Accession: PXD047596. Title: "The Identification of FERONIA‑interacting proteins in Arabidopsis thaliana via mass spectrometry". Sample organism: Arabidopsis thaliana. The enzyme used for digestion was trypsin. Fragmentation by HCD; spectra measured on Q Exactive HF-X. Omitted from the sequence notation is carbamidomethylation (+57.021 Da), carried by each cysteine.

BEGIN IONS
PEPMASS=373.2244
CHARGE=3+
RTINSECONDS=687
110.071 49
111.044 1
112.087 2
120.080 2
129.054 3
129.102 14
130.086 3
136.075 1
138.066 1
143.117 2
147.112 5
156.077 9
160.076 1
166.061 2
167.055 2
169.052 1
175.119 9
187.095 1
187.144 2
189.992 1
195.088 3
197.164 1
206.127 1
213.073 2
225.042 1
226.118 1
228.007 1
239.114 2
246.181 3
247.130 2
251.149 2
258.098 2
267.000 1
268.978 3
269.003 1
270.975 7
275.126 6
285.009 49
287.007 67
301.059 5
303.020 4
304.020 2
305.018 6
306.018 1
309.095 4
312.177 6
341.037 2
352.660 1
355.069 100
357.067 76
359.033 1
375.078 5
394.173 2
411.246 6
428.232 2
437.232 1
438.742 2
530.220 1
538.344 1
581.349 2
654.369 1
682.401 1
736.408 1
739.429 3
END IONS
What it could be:
- KIHGTGIVHR | 0.99
Theoretical neutral mass: 1116.6516 Da
Precursor mass error: -0.2 ppm
Explained intensity: 16%
Bond coverage: 7 of 9
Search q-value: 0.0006
Precursor neutral mass: 1116.651 Da
Explained peaks: [(175.119, "y1"), (312.177, "y2"), (411.246, "y3"), (206.127, "y3++"), (581.349, "y5"), (682.401, "y6"), (739.429, "y7"), (438.742, "y8++"), (110.071, "H immonium"), (112.087, "R-NH3 immonium")]